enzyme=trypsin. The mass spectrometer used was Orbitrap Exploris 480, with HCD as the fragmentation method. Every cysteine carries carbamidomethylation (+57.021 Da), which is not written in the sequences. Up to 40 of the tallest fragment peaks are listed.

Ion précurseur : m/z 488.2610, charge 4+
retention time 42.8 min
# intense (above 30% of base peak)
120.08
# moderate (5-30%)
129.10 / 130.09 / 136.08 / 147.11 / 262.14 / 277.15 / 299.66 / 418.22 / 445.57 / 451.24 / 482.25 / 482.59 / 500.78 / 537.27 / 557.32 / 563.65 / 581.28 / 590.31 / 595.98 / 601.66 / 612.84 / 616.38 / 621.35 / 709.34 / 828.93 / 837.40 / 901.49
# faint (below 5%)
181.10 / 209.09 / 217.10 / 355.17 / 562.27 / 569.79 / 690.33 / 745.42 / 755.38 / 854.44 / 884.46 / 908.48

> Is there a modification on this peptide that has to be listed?
No reportable modification.

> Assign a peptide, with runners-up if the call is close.
FNRYQQLVVRQQQDK
Assignment confidence: 99%

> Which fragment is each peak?
y1 = 147.11 | y2 = 262.14 | y7 = 901.49 | y7++ = 451.24 | y8++ = 500.78 | y9++ = 557.32 | y10++ = 621.35 | y14+++ = 601.66 | b3 = 418.22 | b4 = 581.28 | b5 = 709.34 | b5++ = 355.17 | b6 = 837.40 | y1-H2O = 129.10 | y1-NH3 = 130.09 | y7-NH3 = 884.46 | y10-NH3++ = 612.84 | int(NRYQ) = 562.27 | immonium F = 120.08 | immonium Y = 136.08

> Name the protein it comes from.
Eukaryotic translation initiation factor 3 subunit H (LOC113501042, A0A7E5WAY5), residues 240 to 254.

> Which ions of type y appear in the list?
y1, y2, y7, y8, y9, y10 and y14.